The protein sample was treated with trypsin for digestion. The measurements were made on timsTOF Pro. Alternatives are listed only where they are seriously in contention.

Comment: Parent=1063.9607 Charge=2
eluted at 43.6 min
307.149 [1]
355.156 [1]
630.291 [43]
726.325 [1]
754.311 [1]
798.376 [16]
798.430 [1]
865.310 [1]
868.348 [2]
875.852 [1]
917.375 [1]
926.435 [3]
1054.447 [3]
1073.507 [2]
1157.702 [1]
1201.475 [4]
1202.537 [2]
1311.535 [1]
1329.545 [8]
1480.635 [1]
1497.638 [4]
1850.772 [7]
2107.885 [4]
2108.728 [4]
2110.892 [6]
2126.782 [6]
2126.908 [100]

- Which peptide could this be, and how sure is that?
  1. YITC[+57.0215]SENGEFQPAPPEC[+57.0215]K, 99%

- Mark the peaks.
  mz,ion
307.149,y(2)
630.291,y(5)
798.376,y(7)
926.435,y(8)
1073.507,y(9)
1202.537,y(10)
1850.772,y(16)
754.311,b(6)
868.348,b(7)
1201.475,b(10)
1329.545,b(11)
1497.638,b(13)
917.375,y(16)-17^2
1311.535,b(11)-18
2126.908,parent